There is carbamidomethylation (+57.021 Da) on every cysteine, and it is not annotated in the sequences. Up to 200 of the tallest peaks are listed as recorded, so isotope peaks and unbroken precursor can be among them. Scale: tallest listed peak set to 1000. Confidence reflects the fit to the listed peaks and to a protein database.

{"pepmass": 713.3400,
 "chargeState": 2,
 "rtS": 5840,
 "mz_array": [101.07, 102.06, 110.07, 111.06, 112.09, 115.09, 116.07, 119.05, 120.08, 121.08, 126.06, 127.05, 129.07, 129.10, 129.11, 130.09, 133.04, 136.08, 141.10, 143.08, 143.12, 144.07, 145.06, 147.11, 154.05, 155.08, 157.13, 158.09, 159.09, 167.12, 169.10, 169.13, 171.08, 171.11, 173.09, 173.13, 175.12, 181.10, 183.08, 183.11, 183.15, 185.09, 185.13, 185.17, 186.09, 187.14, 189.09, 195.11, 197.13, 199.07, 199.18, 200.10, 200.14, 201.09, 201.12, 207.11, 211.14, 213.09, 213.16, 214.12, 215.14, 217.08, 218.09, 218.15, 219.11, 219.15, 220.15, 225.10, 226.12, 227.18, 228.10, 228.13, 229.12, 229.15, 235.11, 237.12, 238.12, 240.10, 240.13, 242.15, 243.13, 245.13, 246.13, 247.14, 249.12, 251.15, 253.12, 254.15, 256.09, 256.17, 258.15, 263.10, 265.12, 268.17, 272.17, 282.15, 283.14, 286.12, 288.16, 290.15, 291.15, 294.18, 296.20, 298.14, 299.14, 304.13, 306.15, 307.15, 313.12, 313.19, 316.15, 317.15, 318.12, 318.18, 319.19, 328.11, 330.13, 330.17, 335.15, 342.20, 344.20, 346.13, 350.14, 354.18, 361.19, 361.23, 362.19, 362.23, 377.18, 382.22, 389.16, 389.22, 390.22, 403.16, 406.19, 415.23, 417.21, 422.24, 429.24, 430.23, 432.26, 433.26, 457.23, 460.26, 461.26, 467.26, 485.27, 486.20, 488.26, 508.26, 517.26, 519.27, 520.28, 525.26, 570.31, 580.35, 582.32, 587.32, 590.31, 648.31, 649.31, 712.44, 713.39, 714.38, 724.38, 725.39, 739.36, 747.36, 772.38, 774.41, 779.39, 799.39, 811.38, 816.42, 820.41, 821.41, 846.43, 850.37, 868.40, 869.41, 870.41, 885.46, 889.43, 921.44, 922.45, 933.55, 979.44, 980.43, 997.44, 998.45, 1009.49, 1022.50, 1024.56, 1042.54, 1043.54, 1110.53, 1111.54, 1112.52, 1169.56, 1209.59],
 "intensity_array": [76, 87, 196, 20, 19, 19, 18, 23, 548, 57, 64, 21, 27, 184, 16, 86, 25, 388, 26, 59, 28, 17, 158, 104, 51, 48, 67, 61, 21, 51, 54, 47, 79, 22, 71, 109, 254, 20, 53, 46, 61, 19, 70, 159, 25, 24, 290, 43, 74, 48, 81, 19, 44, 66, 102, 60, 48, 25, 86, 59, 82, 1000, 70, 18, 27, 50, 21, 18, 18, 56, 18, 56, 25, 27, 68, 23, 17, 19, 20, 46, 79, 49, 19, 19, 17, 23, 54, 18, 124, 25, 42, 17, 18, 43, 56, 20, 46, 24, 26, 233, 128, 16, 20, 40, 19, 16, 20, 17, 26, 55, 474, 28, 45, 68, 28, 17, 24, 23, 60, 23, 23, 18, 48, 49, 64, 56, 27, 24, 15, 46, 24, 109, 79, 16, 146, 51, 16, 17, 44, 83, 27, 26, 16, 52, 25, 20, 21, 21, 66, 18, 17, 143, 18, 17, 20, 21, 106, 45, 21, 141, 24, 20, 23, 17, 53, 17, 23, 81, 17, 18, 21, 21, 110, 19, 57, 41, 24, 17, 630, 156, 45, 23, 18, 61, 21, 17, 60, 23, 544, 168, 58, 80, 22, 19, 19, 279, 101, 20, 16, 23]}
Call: SEVIEGYEIACR 0.99
Mods: only the fixed ones
Elemental formula: C60H96N16O22S
Calculated monoisotopic mass: 1424.6606 Da
Share of listed intensity explained: 48%
Cleavages seen: 10 of 11
Protein: T-complex protein 1 subunit theta (CCT8, P50990)
Position in protein: 126-137
Taxon: Homo sapiens
Measured neutral mass: 1424.665 Da
Order taken from the database: S1-E2
Assigned peaks: 102.06 [immonium E], 112.09 [immonium R-NH3], 129.11 [immonium R], 133.04 [immonium C(cam)], 136.08 [immonium Y], 157.13 [internal IA-CO], 158.09 [y1-NH3], 175.12 [y1], 185.13 [internal IA], 185.17 [internal VI-CO], 189.09 [a2], 199.07 [b2-H2O], 201.12 [internal EV-CO], 213.16 [internal VI], 215.14 [internal IE-CO], 217.08 [b2], 218.09 [b2 13C], 229.12 [internal EV], 243.13 [internal IE], 288.16 [a3], 298.14 [b3-H2O], 299.14 [b3-H2O 13C], 316.15 [b3], 317.15 [b3 13C], 318.12 [y2-NH3], 335.15 [y2], 342.20 [internal EVI], 350.14 [internal EGY], 389.16 [y3-NH3], 406.19 [y3], 429.24 [b4], 519.27 [y4], 520.28 [y4 13C], 648.31 [y5], 649.31 [y5 13C], 811.38 [y6], 868.40 [y7], 869.41 [y7 13C], 870.41 [y7 13C2], 979.44 [y8-H2O], 980.43 [y8-NH3], 997.44 [y8], 998.45 [y8 13C], 1110.53 [y9], 1111.54 [y9 13C], 1209.59 [y10]

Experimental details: The biological material was derived from Homo sapiens. Conditions of this sample: material: colon mucosa biopsy (sigmoid); clinical group: ulcerative colitis (non-inflamed tissue); method: nanoLC C18, Q Exactive Plus, positive DDA, label-free. Fragmentation: HCD.